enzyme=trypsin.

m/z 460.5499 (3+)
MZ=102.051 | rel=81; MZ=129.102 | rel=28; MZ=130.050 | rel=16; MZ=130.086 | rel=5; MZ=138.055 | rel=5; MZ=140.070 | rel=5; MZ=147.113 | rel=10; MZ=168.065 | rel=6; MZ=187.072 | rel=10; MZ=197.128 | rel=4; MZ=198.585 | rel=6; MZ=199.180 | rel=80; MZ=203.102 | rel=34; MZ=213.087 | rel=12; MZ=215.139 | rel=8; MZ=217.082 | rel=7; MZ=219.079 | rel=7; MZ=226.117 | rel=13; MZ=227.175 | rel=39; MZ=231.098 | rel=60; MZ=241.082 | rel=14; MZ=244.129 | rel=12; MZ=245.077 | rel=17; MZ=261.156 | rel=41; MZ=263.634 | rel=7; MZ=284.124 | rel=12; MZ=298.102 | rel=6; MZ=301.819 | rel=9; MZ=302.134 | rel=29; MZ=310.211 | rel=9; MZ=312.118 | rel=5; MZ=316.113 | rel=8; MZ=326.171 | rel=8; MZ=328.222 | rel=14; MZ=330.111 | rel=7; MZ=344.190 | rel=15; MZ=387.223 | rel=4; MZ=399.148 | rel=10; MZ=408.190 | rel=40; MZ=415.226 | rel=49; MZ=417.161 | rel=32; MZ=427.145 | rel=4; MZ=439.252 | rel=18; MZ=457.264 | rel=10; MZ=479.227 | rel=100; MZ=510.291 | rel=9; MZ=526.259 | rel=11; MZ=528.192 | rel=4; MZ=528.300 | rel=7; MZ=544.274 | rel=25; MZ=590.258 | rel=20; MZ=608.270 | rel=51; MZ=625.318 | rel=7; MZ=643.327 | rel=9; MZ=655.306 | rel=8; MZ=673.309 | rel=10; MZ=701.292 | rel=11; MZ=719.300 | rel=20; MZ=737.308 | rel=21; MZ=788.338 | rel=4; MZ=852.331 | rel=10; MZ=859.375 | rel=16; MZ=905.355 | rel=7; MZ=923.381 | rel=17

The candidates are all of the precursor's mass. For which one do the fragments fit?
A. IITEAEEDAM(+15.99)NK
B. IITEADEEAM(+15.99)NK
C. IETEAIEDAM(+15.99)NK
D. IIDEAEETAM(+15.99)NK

The answer is B, IITEADEEAM(+15.99)NK. Count the b and y ions that match: 10 for A, 13 for B, 4 for C and 5 for D.

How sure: 0.99
Annotated peaks:
m/z 129.102: y1-18
m/z 130.086: y1-17
m/z 147.113: y1
m/z 187.072: AD internal
m/z 197.128: IT-18 internal
m/z 199.180: a2
m/z 203.102: TE-28 internal
m/z 213.087: TE-18 internal
m/z 215.139: IT internal
m/z 217.082: DE-28 internal
m/z 219.079: AM(+15.99) internal
m/z 227.175: b2
m/z 231.098: TE internal
m/z 244.129: y2-17
m/z 245.077: DE internal
m/z 261.156: y2
m/z 284.124: TEA-18 internal
m/z 298.102: EAD-18 internal
m/z 302.134: TEA internal
m/z 310.211: b3-18
m/z 316.113: EAD internal
m/z 328.222: b3
m/z 344.190: y3-64
m/z 408.190: y3
m/z 415.226: y4-64
m/z 417.161: TEAD internal
m/z 439.252: b4-18
m/z 457.264: b4
m/z 479.227: y4
m/z 510.291: b5-18
m/z 528.300: b5
m/z 544.274: y5-64
m/z 590.258: y5-18
m/z 608.270: y5
m/z 625.318: b6-18
m/z 643.327: b6
m/z 673.309: y6-64
m/z 719.300: y6-18
m/z 737.308: y6
m/z 788.338: y7-64
m/z 852.331: y7
m/z 859.375: y8-64
m/z 905.355: y8-18
m/z 923.381: y8